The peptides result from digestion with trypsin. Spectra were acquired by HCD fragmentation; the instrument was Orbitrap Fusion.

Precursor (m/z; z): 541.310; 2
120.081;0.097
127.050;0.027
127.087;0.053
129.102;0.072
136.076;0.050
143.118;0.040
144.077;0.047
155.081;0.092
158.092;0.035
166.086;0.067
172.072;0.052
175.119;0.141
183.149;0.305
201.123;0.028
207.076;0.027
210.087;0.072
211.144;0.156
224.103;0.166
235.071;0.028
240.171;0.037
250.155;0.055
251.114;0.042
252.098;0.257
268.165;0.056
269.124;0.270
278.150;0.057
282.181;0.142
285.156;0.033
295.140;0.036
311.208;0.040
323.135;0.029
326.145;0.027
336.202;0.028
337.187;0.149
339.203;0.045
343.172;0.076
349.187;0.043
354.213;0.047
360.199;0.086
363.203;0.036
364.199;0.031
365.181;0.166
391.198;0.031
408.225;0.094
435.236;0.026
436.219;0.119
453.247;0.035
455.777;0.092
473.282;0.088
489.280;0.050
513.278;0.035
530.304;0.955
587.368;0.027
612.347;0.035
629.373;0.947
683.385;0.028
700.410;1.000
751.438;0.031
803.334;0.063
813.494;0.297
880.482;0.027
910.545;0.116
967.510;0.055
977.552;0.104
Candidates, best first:
- NGPLAVGINAR - 99%
Mods: none
Chemical formula: C46H80N16O14
Theoretical neutral mass: 1080.6040 Da
Backbone bonds with an ion: 8 of 10
Neutral mass: 1080.605 Da
Peak annotations:
120.081;0.097 ?
127.050;0.027 ?
127.087;0.053 internal-GP-CO
129.102;0.072 ?
136.076;0.050 ?
143.118;0.040 ?
144.077;0.047 a2
155.081;0.092 internal-GP
158.092;0.035 y1-NH3
166.086;0.067 ?
172.072;0.052 b2
175.119;0.141 y1
183.149;0.305 internal-PL-CO
201.123;0.028 ?
207.076;0.027 ?
210.087;0.072 ?
211.144;0.156 internal-PL
224.103;0.166 ?
235.071;0.028 ?
240.171;0.037 ?
250.155;0.055 ?
251.114;0.042 b3-H2O
252.098;0.257 b3-NH3
268.165;0.056 internal-GPL
269.124;0.270 b3
278.150;0.057 ?
282.181;0.142 internal-PLA
285.156;0.033 internal-GIN
295.140;0.036 ?
311.208;0.040 ?
323.135;0.029 ?
326.145;0.027 ?
336.202;0.028 ?
337.187;0.149 ?
339.203;0.045 internal-GPLA
343.172;0.076 y3-NH3
349.187;0.043 ?
354.213;0.047 ?
360.199;0.086 y3
363.203;0.036 ?
364.199;0.031 b4-H2O
365.181;0.166 b4-NH3
391.198;0.031 ?
408.225;0.094 ?
435.236;0.026 b5-H2O
436.219;0.119 b5-NH3
453.247;0.035 b5
455.777;0.092 y9^2+
473.282;0.088 y4
489.280;0.050 ?
513.278;0.035 y5-NH3
530.304;0.955 y5
587.368;0.027 ?
612.347;0.035 y6-NH3
629.373;0.947 y6
683.385;0.028 y7-NH3
700.410;1.000 y7
751.438;0.031 ?
803.334;0.063 ?
813.494;0.297 y8
880.482;0.027 ?
910.545;0.116 y9
967.510;0.055 ?
977.552;0.104 ?